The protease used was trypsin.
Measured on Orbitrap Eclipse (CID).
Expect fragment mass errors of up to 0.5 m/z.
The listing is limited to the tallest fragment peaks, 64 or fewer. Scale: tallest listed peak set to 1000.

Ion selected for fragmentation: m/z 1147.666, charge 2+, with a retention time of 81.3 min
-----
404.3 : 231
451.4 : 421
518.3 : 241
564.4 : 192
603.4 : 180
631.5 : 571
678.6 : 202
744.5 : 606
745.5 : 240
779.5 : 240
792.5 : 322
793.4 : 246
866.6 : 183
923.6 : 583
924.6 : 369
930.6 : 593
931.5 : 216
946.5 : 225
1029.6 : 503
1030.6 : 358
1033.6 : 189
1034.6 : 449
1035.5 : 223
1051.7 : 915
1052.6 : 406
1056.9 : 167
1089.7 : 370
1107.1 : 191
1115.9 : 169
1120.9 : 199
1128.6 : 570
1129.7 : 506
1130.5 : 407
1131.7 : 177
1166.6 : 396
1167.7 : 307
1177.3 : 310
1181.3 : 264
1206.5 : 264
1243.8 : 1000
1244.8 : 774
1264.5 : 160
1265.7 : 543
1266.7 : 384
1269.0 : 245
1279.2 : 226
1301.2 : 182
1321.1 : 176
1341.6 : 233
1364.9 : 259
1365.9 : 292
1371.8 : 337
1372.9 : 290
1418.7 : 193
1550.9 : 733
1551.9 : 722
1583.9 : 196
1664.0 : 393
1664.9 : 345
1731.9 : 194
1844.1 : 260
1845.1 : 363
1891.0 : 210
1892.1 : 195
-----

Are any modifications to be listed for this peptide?
Yes, the peptide bears a TMTpro tag on the N-terminus and a TMTpro tag on K16.

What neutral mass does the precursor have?
2293.317 Da = 2 × (m/z − 1.00728).

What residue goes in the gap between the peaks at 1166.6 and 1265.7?
Difference 99.1, in line with valine (V) (residue mass 99.1).

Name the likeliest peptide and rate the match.
[TMTpro]-VNIIGEVVDQGSTNLK[TMTpro]
Probability correct: 0.99

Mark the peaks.
1243.8 [b9] | 1051.7 [y7] | 1244.8 [b9 M+1] | 1550.9 [y12] | 1551.9 [y12 M+1] | 744.5 [b4] | 930.6 [b6] | 923.6 [y6] | 631.5 [b3] | 1128.6 [b8] | 1265.7 [y9] | 1129.7 [b8 M+1] | 1029.6 [b7] | 1034.6 [y7-NH3] | 451.4 [y1] | 1052.6 [y7 M+1] | 1166.6 [y8] | 1664.0 [y13] | 1266.7 [y9 M+1] | 924.6 [y6 M+1] | 1845.1 [b15 M+1] | 1030.6 [b7 M+1] | 1664.9 [y13 M+1] | 1371.8 [b10] | 1167.7 [y8 M+1] | 1372.9 [b10 M+1] | 1844.1 [b15] | 1364.9 [y10] | 518.3 [b2] | 779.5 [y4] | 745.5 [b4 M+1] | 404.3 [b1] | 1035.5 [y7-NH3 M+1] | 931.5 [b6 M+1] | 1891.0 [y15] | 678.6 [y3] | 1892.1 [y15 M+1] | 564.4 [y2] | 1033.6 [y7-H2O] | 866.6 [y5] | 603.4 [a3]

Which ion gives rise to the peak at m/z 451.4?
The ion y1 accounts for m/z 451.4: the last residue (K), charge 1+.

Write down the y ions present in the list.
y1, y2, y3, y4, y5, y6, y7, y8, y9, y10, y12, y13 and y15.

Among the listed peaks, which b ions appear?
b1, b2, b3, b4, b6, b7, b8, b9, b10 and b15.

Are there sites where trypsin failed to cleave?
Zero.